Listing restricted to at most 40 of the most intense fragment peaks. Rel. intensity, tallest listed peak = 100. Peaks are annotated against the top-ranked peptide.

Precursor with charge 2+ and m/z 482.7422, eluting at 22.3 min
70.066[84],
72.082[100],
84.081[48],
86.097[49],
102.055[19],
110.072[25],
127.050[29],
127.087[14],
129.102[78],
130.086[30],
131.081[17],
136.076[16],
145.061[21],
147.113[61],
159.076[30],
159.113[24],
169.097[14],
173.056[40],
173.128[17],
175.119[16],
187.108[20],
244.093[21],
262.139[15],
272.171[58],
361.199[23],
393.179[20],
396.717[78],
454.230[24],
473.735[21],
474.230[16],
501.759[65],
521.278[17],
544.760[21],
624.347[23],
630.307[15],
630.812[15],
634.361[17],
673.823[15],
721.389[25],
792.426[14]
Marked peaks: 396.717 is y7^2+, 129.102 is y1-H2O, 147.113 is y1, 86.097 is imm L/I, 84.081 is imm K-NH3, 173.056 is b2, 130.086 is y1-NH3, 721.389 is y6, 454.230 is y8^2+, 361.199 is y6^2+, 244.093 is b3, 473.735 is precursor-H2O^2+, 145.061 is a2, 393.179 is y3, 634.361 is y5, 521.278 is y4, 474.230 is precursor-NH3^2+, 262.139 is y2, 792.426 is y7
Best match: GDASLKMDK, probability 99%
Mods: none; Elemental formula: C39H69N11O15S; Theoretical neutral mass: 963.4695 Da; Precursor error: +0.3 ppm; Intensity explained: 49%; Cleavages seen: 8 of 8; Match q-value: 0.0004; Source protein: Leukocyte surface antigen CD47 (CD47, Q08722); Species: Homo sapiens

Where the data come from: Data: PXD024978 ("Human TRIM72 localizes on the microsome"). The sample was taken from Homo sapiens. The study asks which vesicles human TRIM72 binds when it is overexpressed in cells. Strep-tagged human TRIM72 was expressed in HEK293T cells and affinity purified, and the microvesicle-containing size exclusion fraction was profiled by proteomics, followed by gene ontology analysis. There is one run and no group comparison. Experimental condition: strain: HEK293T; material: TRIM72-bound microvesicle fraction (size exclusion chromatography); genotype: overexpression of 2xStrep-tagged human TRIM72; time: 48 h after transfection; extract: streptactin affinity purification and size exclusion fraction, FASP digest. Digest: trypsin. MS instrument: Q Exactive | fragmentation: HCD.